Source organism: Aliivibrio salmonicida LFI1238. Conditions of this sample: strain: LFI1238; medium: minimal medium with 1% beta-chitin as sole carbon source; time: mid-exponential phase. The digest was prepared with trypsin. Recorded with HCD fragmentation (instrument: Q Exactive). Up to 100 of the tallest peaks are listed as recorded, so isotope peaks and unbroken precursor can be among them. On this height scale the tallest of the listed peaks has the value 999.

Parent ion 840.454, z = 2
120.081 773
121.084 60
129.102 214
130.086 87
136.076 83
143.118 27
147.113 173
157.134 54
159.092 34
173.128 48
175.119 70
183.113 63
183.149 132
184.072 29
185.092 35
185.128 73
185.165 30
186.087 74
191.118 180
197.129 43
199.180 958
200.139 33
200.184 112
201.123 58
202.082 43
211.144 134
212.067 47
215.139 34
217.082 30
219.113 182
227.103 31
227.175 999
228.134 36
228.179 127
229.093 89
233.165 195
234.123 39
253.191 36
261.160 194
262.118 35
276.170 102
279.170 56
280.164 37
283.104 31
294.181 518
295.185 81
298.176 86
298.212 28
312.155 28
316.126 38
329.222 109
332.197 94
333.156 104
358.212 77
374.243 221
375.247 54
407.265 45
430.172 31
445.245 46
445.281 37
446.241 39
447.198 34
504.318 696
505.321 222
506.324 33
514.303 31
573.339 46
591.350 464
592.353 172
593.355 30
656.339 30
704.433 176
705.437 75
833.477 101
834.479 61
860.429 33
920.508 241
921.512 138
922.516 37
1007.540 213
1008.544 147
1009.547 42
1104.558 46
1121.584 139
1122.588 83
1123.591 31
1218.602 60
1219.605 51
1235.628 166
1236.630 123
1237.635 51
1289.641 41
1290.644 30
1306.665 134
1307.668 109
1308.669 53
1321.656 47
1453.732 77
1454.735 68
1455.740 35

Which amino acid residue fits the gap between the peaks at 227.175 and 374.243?
Subtraction gives 147.068, which matches the residue mass of phenylalanine (F) (147.068).

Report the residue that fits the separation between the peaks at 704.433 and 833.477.
They sit 129.044 apart, and that matches glutamate (E) (residue mass 129.043).

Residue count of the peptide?
The peptide has 15 residues.

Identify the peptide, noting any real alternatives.
ILFANNSSEISPIFK
Assignment confidence: very high, 99%

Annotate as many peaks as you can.
imm(F) 120.081
imm(F) isotope 121.084
y1-H2O+ 129.102
y1-NH3+ 130.086
y1+ 147.113
IS-CO internal 173.128
IS-H2O internal 183.113
PI-CO internal 183.149
NS-H2O internal 184.072
SP internal 185.092
AN internal 186.087
FA-CO internal 191.118
a2+ 199.180
a2+ isotope 200.184
IS internal 201.123
NS internal 202.082
PI internal 211.144
SE internal 217.082
FA internal 219.113
b2+ 227.175
b2+ isotope 228.179
NN internal 229.093
LF-CO internal 233.165
LF internal 261.160
y2-H2O+ 276.170
ISP-H2O internal 280.164
y2+ 294.181
y2+ isotope 295.185
ISP internal 298.176
NNS internal 316.126
LFA internal 332.197
FAN internal 333.156
PIF internal 358.212
b3+ 374.243
b3+ isotope 375.247
y3+ 407.265
SPIF internal 445.245
b4+ 445.281
LFAN internal 446.241
FANN internal 447.198
y4+ 504.318
y4+ isotope 505.321
y4+ 2nd isotope 506.324
y5-H2O+ 573.339
y5+ 591.350
y5+ isotope 592.353
y5+ 2nd isotope 593.355
b6-NH3+ 656.339
y6+ 704.433
y6+ isotope 705.437
y7+ 833.477
y7+ isotope 834.479
y8+ 920.508
y8+ isotope 921.512
y8+ 2nd isotope 922.516
y9+ 1007.540
y9+ isotope 1008.544
y9+ 2nd isotope 1009.547
y10-NH3+ 1104.558
y10+ 1121.584
y10+ isotope 1122.588
y10+ 2nd isotope 1123.591
y11-NH3+ 1218.602
y11-NH3+ isotope 1219.605
y11+ 1235.628
y11+ isotope 1236.630
y11+ 2nd isotope 1237.635
y12-NH3+ 1289.641
y12-NH3+ isotope 1290.644
y12+ 1306.665
y12+ isotope 1307.668
y12+ 2nd isotope 1308.669
y13+ 1453.732
y13+ isotope 1454.735
y13+ 2nd isotope 1455.740

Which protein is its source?
Outer membrane protein OmpA family (VSAL_II0018, B6EQ10), residues 80 to 94.

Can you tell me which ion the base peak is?
m/z 227.175 is labelled b2+, which refers to the first 2 residues (IL), charge 1+.

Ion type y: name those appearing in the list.
y1, y2, y3, y4, y5, y6, y7, y8, y9, y10, y11, y12 and y13.

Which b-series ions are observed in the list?
b2, b3 and b4.